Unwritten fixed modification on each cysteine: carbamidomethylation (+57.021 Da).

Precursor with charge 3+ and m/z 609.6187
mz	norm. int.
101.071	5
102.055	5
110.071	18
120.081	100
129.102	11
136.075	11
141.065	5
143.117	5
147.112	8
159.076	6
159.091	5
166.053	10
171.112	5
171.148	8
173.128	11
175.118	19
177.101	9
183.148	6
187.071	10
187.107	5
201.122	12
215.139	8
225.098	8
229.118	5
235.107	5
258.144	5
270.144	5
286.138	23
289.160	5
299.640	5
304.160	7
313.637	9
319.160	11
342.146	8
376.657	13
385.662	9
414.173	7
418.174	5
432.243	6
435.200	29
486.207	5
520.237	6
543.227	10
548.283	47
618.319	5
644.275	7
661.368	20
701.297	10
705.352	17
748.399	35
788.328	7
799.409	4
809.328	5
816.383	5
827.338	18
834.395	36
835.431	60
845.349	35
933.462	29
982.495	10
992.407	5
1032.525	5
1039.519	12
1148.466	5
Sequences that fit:
1. HSFGGGTGSGFSSLLMER (near certain, 99%)
Modifications: none; Theoretical neutral mass: 1825.8417 Da; Mass error: -4.1 ppm; Share of listed intensity explained: 64%; Bond coverage: 14 of 17; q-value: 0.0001; Peptide ends: one end was not made by the enzyme; Order not shown by the fragments: H1-S2, F3-G5
Interpreted peaks: 120.081 [Imm-F], 835.431 [y7], 548.283 [y4], 748.399 [y6], 845.349 [b10], 435.200 [y3], 661.368 [y5], 175.118 [y1], 110.071 [Imm-H], 827.338 [b10-H2O], 1039.519 [y9], 201.122 [internal SL], 173.128 [internal SL-CO], 982.495 [y8], 701.297 [b8], 543.227 [b6], 313.637 [b7-H2O^2], 385.662 [b9-H2O^2], 225.098 [b2], 342.146 [b8-H2O^2], 414.173 [b10-H2O^2], 644.275 [b7], 304.160 [y2], 788.328 [b9], 159.076 [internal GT], 141.065 [internal GT-H2O], 102.055 [Imm-E], 235.107 [internal SF], 1148.466 [b13-H2O], 418.174 [y3-NH3], 486.207 [b5]

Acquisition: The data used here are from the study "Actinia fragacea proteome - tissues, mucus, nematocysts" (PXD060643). Derived from Actinia fragacea. Conditions of this sample: extract: SDT buffer protein extract, trypsin digest. Digested with trypsin. Acquisition: HCD on Q Exactive HF.